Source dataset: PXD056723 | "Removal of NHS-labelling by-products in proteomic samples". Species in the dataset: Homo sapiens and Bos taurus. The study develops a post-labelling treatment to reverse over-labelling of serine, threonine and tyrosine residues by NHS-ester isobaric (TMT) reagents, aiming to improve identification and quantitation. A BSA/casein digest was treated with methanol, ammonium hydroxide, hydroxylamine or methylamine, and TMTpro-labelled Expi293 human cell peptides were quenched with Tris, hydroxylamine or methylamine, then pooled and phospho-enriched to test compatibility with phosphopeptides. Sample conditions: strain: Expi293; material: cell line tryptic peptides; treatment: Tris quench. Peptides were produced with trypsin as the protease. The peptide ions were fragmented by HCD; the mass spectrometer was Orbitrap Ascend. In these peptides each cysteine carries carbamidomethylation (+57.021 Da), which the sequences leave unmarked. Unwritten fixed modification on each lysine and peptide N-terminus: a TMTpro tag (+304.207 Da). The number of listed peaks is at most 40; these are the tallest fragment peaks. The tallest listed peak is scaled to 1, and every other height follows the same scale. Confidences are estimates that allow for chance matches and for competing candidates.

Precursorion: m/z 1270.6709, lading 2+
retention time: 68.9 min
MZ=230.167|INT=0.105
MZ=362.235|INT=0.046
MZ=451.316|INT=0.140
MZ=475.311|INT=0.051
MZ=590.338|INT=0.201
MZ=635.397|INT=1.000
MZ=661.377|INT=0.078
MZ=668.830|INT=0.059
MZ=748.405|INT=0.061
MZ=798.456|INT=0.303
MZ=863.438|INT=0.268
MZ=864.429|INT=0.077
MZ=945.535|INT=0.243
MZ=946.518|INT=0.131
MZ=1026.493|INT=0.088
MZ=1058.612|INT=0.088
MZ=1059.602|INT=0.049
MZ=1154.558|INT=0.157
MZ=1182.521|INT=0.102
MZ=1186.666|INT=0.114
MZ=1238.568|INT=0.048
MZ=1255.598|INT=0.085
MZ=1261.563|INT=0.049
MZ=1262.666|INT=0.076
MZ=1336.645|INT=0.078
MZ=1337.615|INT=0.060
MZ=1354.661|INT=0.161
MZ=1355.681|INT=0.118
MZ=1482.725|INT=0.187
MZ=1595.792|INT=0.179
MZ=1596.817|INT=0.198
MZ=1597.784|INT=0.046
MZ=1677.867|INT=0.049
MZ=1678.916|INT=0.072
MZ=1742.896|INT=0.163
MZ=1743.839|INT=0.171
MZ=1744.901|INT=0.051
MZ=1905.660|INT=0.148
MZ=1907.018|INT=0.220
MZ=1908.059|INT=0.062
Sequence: GIDASDYQTVQIFYPSK
Match probability: 99%
Elemental formula: C104[13C]14H180N22[15N]4O35
Intensity explained: 69%
Cleavages seen: 15 of 16
Annotated peaks:
635.397  y(3)
798.456  y(4)
863.438  b(6)
945.535  y(5)
590.338  b(3)
1482.725  b(11)
1595.792  b(12)
1742.896  b(13)
1354.661  b(10)
1154.558  b(8)
451.316  y(1)
1186.666  y(7)
1058.612  y(6)
1026.493  b(7)
1255.598  b(9)
661.377  b(4)
1336.645  b(10)-H2O
748.405  b(5)
1337.615  b(10)-NH3
475.311  b(2)
1677.867  y(11)
1238.568  b(9)-NH3
362.235  b(1)